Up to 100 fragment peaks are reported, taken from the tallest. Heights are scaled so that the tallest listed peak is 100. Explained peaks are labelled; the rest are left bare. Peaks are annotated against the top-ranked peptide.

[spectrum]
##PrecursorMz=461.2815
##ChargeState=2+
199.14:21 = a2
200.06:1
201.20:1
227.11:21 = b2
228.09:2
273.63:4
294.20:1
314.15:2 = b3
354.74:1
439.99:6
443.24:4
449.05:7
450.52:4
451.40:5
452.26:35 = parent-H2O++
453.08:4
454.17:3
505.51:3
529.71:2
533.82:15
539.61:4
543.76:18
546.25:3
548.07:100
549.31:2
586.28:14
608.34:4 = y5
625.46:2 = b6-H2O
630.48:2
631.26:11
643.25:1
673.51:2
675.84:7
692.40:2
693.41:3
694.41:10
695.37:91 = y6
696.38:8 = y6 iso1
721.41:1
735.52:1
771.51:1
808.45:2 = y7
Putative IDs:
  IISSIEQK[+4.0251] - near certain, 99%
Modified residues: a SILAC label on K8 | Calculated monoisotopic mass: 920.5481 Da | Mass error: +0.4 ppm | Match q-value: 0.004 | Protein: 14-3-3 protein epsilon (YWHAE, P62258) | Location: 62-69

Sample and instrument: Derived from Homo sapiens. Affinity purification of GFP-tagged H/ACA RNP proteins (NAF1, NHP2, GAR1) from inducible HEK293 cells with SILAC labelling against control cells without the tagged protein. The aim is to map the interactome and the assembly intermediates of box H/ACA RNPs. Recorded for this sample: strain: Flp-In T-REx 293; material: cells; time: 3 h induction. Peptides were generated by digestion with trypsin. The instrument was LTQ Orbitrap Elite. Fragment m/z values are accurate only to about 0.5.